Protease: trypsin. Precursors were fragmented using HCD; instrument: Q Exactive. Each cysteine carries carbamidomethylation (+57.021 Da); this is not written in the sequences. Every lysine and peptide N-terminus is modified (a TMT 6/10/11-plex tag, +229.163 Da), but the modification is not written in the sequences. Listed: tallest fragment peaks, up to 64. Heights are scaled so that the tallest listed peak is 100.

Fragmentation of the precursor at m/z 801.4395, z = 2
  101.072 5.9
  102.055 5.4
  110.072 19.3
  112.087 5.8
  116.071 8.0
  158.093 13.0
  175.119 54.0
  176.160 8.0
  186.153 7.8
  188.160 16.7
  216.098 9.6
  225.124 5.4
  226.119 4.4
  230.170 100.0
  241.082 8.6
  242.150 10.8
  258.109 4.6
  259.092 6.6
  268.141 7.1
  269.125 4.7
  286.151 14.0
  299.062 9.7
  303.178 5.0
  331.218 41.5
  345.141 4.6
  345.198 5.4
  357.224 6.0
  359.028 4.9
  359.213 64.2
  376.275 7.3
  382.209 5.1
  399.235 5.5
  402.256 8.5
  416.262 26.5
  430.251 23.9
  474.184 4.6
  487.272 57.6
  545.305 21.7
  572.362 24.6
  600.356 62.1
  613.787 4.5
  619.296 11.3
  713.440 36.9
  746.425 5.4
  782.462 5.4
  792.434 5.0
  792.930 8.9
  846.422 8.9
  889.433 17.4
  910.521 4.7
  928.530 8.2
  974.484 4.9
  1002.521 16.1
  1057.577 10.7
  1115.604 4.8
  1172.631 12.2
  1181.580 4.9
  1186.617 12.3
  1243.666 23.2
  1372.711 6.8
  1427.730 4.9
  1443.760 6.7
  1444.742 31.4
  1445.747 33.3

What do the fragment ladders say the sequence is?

The neutral mass is 1600.864 Da for the 2+ precursor at m/z 801.4395.

y ions in order from the C-terminus, measured from water plus a proton (19.018):
y1 175.119: +156.101 = R
y2 303.178: +128.059 = Q
y3 416.262: +113.084 = L/I
y4 545.305: +129.043 = E
y? 889.433: +344.128 = residues not identified by this step
y? 1002.521: +113.088 = L/I
y? 1115.604: +113.083 = L/I
y? 1172.631: +57.027 = G
y? 1243.666: +71.035 = A
Step from the final y ion to the whole peptide (MH+): 358.21 = E with the terminal +229.16

Start at 1.007 (a proton) and follow the b series from the N-terminus:
b1 359.213: +358.206 = E with the terminal +229.16
b2 430.251: +71.038 = A
b3 487.272: +57.021 = G
b4 600.356: +113.084 = L/I
b5 713.440: +113.084 = L/I
b7 928.530: +215.090 = a gap that may be N + T, or Q + S (this step gives no order)
b8 1057.577: +129.047 = E
b9 1186.617: +129.040 = E
Last b ion to whole peptide (MH+, less water): 397.24 = residues not identified by this step

So far the sequence reads EAGLL[215.090 Da]EELQR, with masses in place of the unread parts. L = Leu or Ile.

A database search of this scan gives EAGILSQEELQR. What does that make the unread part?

- SQ: calculated 215.091, observed 215.090
Total: 1600.862 Da calculated, 1600.864 Da from the precursor.

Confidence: 99%
What each peak is: 101.072 imm. Q | 102.055 imm. E | 112.087 imm. R-17 | 158.093 y1-17 | 175.119 y1 | 216.098 internal SQ | 230.170 whole tag | 241.082 internal EE-18 | 242.150 internal LQ | 258.109 internal QE | 259.092 internal EE | 286.151 y2-17 | 303.178 y2 | 331.218 a1 | 345.141 internal SQE | 359.213 b1 | 399.235 y3-17 | 402.256 a2 | 416.262 y3 | 430.251 b2 | 474.184 internal SQEE | 487.272 b3 | 545.305 y4 | 572.362 a4 | 600.356 b4 | 713.440 b5 | 782.462 b6-18 | 792.434 prec-18^2 | 792.930 prec-17^2 | 889.433 y7 | 910.521 b7-18 | 928.530 b7 | 1002.521 y8 | 1057.577 b8 | 1115.604 y9 | 1172.631 y10 | 1186.617 b9 | 1243.666 y11